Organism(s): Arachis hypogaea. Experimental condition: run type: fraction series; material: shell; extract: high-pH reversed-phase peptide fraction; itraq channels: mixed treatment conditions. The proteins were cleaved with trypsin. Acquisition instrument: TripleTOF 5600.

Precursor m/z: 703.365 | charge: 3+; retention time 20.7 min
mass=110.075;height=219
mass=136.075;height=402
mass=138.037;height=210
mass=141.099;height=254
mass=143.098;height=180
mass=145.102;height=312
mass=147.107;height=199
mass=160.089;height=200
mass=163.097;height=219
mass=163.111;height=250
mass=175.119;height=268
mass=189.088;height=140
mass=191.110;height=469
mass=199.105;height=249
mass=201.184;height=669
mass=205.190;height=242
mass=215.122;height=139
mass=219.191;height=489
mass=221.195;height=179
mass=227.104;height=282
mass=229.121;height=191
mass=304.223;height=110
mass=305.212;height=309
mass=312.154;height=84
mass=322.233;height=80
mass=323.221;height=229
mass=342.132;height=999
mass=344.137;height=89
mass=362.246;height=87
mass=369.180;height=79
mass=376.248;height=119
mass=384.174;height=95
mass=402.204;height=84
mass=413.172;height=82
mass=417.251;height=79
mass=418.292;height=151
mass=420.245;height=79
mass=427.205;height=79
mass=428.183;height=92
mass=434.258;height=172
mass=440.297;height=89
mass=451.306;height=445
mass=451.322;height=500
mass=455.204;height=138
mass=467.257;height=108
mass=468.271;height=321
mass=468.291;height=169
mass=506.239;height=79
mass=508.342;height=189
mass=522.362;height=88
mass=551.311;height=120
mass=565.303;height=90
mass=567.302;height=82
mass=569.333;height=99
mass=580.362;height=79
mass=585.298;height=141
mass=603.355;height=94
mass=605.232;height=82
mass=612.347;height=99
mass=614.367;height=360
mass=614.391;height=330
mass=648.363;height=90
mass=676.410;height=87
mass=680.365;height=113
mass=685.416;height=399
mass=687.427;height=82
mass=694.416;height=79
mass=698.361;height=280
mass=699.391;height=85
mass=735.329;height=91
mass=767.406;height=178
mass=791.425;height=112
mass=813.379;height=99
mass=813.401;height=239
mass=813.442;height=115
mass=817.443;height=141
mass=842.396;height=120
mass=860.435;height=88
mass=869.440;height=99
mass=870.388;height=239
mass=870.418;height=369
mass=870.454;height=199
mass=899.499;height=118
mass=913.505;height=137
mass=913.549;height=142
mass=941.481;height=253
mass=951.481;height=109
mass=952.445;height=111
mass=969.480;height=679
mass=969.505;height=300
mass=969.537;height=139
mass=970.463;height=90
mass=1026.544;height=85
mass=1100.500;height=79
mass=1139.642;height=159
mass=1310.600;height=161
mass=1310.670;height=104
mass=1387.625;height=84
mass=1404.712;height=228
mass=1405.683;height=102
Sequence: [iTRAQ8plex]-YTEN[Deamidated]GVPEDLAYK[iTRAQ8plex] (confidence 0.99)
Mods: an iTRAQ 8-plex tag on the N-terminus, deamidation on N4 and an iTRAQ 8-plex tag on K13 | Elemental formula: C81[13C]14H146N20[15N]2O31 | Calculated mass: 2107.0935 Da | Intensity explained: 32% | Protein: Ketol-acid reductoisomerase, chloroplastic (Ahy_A08g039902, A0A445BXM8) | Position in protein: 335-347 | Taxon: Arachis hypogaea | Precursor neutral mass: 2107.073 Da | Residues the ladder does not order: P7-D9
Labelled peaks:
| m/z | ion |
|---|---|
| 342.13 | PED internal |
| 969.48 | b6 |
| 451.32 | y1 |
| 136.08 | immonium Y |
| 685.42 | y3 |
| 870.42 | b5 |
| 614.39 | y2 |
| 468.27 | b1 |
| 305.21 | tag ion |
| 698.36 | b3 |
| 813.40 | b4 |
| 1310.60 | b9 |
| 1139.64 | y7 |
| 551.31 | b2-H2O |
| 680.37 | b3-H2O |
| 952.45 | b6-NH3 |
| 951.48 | b6-H2O |
| 1405.68 | b10-H2O |
| 569.33 | b2 |
| 648.36 | y9++ |
| 369.18 | N[Deamidated]GVP internal |